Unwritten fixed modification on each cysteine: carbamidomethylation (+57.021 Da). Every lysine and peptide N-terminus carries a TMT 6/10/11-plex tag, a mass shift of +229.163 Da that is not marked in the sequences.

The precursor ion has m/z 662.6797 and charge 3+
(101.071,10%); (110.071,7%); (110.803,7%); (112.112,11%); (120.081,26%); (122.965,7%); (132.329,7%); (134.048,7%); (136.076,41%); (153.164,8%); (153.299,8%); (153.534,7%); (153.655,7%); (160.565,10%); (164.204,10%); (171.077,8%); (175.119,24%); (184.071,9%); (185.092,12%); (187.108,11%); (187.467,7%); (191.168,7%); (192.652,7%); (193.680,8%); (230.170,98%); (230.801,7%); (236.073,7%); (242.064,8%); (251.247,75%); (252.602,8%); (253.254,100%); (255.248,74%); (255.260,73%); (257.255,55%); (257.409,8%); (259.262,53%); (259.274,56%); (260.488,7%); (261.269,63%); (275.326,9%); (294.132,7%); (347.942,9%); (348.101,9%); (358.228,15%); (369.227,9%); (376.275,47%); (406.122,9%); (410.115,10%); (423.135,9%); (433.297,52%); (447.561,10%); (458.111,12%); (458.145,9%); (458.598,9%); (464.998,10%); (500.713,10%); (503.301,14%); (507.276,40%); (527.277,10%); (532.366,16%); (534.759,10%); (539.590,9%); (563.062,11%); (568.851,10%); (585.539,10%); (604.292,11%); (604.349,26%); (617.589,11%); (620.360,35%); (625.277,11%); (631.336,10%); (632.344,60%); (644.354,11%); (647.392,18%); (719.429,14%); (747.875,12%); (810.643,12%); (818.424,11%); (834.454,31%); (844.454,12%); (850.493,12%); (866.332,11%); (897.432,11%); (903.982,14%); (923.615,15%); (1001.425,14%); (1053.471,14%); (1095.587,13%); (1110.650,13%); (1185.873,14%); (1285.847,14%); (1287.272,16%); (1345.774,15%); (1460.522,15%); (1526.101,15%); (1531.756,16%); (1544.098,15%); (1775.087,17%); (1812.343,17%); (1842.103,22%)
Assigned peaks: 136.076 -> immonium Y; 230.170 -> tag ion; 376.275 -> y1; 433.297 -> y2; 507.276 -> b2; 532.366 -> y3; 620.360 -> b3; 647.392 -> y4; 719.429 -> b4; 834.454 -> b5
Suggested sequence: NYLVDMDSTADVGK
Probability: 0.99
Chemical formula: C80[13C]8H142N18[15N]2O29S
Calculated mass: 1985.0181 Da
Precursor error: -0.4 ppm
Share of listed intensity explained: 21%
Backbone bonds with an ion: 8 of 13
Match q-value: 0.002
Precursor neutral mass: 1985.017 Da
Order taken from the database: N1-Y2, M6-A10

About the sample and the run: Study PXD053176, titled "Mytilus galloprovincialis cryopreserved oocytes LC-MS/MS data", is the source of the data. Origin (species): Mytilus galloprovincialis. The protease used was trypsin. Tandem mass spectra were obtained on LTQ Orbitrap Elite.